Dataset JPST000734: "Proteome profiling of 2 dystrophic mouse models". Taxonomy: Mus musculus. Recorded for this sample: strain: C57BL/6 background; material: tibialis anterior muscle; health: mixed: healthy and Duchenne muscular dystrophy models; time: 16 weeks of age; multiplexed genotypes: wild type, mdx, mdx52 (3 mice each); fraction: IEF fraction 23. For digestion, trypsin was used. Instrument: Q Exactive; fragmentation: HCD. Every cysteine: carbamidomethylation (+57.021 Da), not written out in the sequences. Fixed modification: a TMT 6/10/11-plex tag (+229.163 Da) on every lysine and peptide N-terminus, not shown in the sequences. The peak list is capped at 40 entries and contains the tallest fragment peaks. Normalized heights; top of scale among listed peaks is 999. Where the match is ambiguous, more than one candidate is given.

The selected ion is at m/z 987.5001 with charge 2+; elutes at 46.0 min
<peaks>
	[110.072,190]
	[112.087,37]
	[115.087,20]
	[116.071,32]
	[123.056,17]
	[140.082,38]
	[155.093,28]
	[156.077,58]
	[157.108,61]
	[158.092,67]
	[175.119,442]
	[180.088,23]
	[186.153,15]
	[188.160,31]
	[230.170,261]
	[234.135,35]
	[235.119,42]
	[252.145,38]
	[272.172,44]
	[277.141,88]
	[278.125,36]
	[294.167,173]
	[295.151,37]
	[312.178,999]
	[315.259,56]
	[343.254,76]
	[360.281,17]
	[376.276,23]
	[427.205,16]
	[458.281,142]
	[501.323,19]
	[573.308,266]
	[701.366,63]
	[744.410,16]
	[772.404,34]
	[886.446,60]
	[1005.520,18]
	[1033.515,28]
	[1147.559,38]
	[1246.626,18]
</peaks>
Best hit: LDDQANFNVSLTN[Deamidated]HR (99%)
Modifications: deamidation on N13
Formula: C81[13C]4H133N24[15N]O29
Calculated mass: 1972.9806 Da
Precursor error: +2.6 ppm
Species: Mus musculus
Order not shown by the fragments: S10-T12
Assigned peaks: 175.119 = y1; 312.178 = y2; 427.205 = y3; 343.254 = b1; 458.281 = b2; 573.308 = b3; 701.366 = b4; 772.404 = b5; 886.446 = b6; 1033.515 = b7; 1147.559 = b8; 1246.626 = b9; 157.108 = y1-H2O; 158.092 = y1-NH3; 294.167 = y2-H2O; 295.151 = y2-NH3; 315.259 = a1; 744.410 = a5; 1005.520 = a7; 110.072 = immonium H; 112.087 = immonium R-NH3; 230.170 = whole tag